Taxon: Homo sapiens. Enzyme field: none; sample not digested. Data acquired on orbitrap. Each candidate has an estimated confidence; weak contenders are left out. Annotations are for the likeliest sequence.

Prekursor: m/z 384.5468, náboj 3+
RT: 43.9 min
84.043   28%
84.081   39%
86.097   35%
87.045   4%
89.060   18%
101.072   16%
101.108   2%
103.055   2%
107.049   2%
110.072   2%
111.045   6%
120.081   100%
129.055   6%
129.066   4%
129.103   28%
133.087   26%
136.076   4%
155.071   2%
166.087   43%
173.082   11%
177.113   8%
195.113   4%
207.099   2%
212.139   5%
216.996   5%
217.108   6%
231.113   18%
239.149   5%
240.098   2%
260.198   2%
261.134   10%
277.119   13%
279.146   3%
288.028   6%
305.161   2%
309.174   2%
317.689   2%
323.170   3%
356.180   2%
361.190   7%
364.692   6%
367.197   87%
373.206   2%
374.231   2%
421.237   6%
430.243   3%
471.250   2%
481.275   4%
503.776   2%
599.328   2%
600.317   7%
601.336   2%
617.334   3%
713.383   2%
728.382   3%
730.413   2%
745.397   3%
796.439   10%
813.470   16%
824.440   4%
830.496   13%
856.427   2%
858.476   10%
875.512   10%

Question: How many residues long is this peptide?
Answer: Length: 9 residues.

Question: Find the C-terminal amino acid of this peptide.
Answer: F, phenylalanine.

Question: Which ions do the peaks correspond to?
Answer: y_1 +F (166.087), b_3 +KTM (361.190), b_5 +KQ (617.334), b_5 2+ (309.174), b_6 +Q (745.397), b_6 2+ (373.206), b_7 +L (858.476), y_2-NH3 (277.119), b_2-H2O (212.139), b_5-H2O (599.328), b_5-NH3 (600.317), b_6-NH3 (728.382), b_6-NH3 2+ (364.692), b_7-NH3 2+ (421.237), a_1 (101.108), imm. Q-NH3 (84.043), imm. K-NH3 (84.081), imm. L/I (86.097), imm. Q (101.072), imm. F (120.081)

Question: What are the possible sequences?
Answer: KTMKQQLQF, near certain, 99%

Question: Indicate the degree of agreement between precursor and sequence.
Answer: +1.5 ppm, based on a calculated m/z of 384.5462.